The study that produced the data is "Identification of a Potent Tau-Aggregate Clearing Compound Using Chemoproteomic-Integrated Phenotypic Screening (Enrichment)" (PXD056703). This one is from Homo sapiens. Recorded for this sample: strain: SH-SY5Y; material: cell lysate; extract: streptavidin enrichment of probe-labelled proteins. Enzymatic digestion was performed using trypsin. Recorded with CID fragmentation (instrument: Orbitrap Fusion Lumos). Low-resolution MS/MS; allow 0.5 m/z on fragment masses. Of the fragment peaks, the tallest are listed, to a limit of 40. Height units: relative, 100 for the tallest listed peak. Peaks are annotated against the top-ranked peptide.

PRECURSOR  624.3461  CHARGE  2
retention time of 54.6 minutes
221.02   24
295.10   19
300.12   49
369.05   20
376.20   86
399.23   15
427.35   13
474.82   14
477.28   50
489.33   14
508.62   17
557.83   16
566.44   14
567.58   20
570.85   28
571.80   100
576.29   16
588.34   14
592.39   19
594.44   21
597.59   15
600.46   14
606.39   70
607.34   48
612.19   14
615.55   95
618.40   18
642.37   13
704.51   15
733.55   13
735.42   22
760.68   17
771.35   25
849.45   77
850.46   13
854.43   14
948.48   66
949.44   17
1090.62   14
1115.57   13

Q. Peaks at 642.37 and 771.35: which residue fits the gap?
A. Observed difference: 128.98. Matching residue: glutamate (E). Residue mass: 129.04.

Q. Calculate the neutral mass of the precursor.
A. Result 1246.678 Da; calc: (m/z − 1.00728) × 2.

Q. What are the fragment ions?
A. b2 at 300.12, y1 at 376.20, b3 at 399.23, y6²⁺ at 474.82, y2 at 477.28, y3-H2O at 588.34, y3 at 606.39, precursor-H2O²⁺ at 615.55, b5 at 642.37, y4 at 735.42, b6 at 771.35, y5 at 849.45, y5 iso1 at 850.46, b7-H2O at 854.43, y6 at 948.48, y6 iso1 at 949.44

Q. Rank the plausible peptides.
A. {"IWVNEETK[+229.1629]": "99%"}

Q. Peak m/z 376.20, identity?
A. Identity of m/z 376.20: y1 - the last residue (K), charge 1+.

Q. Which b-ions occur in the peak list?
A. b2, b3, b5 and b6.

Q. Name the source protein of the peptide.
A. Dipeptidyl peptidase 9 (DPP9, Q86TI2), residues 504 to 511.